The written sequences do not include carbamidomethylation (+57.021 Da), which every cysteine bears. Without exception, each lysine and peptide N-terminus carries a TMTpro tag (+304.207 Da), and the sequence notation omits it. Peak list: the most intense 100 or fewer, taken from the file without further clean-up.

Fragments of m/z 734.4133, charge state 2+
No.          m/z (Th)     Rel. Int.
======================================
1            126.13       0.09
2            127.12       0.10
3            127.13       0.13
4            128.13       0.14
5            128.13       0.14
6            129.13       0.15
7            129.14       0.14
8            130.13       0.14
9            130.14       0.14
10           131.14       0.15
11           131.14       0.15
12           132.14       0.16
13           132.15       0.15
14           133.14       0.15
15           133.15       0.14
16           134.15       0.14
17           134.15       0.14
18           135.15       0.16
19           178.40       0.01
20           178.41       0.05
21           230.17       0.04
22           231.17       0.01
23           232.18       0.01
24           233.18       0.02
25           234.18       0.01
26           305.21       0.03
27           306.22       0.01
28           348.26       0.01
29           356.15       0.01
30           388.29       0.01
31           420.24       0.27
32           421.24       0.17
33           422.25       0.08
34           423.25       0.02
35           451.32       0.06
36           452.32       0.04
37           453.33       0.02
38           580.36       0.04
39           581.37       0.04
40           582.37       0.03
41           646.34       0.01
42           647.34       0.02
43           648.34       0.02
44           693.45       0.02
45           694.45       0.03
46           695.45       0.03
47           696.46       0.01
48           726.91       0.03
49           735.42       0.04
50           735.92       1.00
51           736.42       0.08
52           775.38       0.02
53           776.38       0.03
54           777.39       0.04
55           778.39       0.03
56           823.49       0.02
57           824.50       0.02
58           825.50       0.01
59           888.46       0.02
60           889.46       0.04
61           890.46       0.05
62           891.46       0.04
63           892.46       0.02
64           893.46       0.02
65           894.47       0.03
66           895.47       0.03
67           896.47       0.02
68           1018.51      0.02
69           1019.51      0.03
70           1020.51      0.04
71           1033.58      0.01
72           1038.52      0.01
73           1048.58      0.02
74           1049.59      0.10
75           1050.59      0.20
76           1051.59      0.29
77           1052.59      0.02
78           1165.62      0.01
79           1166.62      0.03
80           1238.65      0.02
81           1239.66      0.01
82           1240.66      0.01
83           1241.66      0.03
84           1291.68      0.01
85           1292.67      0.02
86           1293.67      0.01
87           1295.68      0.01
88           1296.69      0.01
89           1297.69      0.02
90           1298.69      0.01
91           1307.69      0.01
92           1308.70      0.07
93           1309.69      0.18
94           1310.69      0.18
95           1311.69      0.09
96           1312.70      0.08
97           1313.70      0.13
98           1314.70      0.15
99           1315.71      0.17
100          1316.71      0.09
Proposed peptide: DPEEIEK (confidence 0.80); else DPEELEK (confidence 0.15)
Leucine and isoleucine cannot be told apart here.
Measured neutral mass: 1466.812 Da
Interpreted peaks, taking the likeliest candidate: 126.13: reporter; 127.12: reporter; 127.13: reporter; 128.13: reporter; 128.13: reporter; 129.13: reporter; 129.14: reporter; 130.13: reporter; 130.14: reporter; 131.14: reporter; 131.14: reporter; 132.14: reporter; 132.15: reporter; 133.14: reporter; 133.15: reporter; 134.15: reporter; 134.15: reporter; 135.15: reporter; 305.21: intact tag; 306.22: intact tag iso1; 420.24: b1; 421.24: b1 iso1; 422.25: b1 iso2; 423.25: b1 iso3; 451.32: y1; 580.36: y2; 646.34: b3; 693.45: y3; 775.38: b4; 888.46: b5; 1048.58: y6

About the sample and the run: Species of origin: Homo sapiens. Sample conditions: strain: HCT116; material: cell lysate; extract: soluble fraction after 48-58 °C heat gradient; multiplexed treatments: water control, O-acetyl-ADP-ribose, ADP-ribose, nicotinamide, NAD, AMP (1 mM each). Enzyme used for proteolysis: trypsin. MS2 spectra: HCD, acquired on Orbitrap Fusion Lumos.